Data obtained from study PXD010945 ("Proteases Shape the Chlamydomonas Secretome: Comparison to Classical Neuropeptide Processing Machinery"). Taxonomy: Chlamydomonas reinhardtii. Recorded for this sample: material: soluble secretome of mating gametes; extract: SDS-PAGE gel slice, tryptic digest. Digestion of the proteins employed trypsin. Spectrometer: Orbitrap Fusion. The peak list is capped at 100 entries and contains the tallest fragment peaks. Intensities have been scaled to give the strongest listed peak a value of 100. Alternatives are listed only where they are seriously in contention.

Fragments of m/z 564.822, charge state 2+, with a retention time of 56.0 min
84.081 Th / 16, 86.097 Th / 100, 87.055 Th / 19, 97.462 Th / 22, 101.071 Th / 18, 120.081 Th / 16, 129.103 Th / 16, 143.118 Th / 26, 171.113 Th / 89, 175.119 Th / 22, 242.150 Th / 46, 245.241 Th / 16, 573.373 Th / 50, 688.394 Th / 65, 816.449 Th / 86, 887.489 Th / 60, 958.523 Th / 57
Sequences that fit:
1. VAAAQDALITR (very strong, 99%)
PTMs: none
Chemical formula: C48H85N15O16
Monoisotopic mass: 1127.6299 Da
Backbone bonds with an ion: 6 of 10
From protein: PPM-type phosphatase domain-containing protein (CHLRE_03g201400v5, A0A2K3DZC7)
Position in protein: 463-473
Protein's organism: Chlamydomonas reinhardtii
Neutral mass: 1127.629 Da
Order taken from the database: V1-A2, A7-T10
Annotation: 86.097 = immonium L/I, 101.071 = immonium Q, 143.118 = a2, 171.113 = b2, 175.119 = y1, 242.150 = b3, 573.373 = y5, 688.394 = y6, 816.449 = y7, 887.489 = y8, 958.523 = y9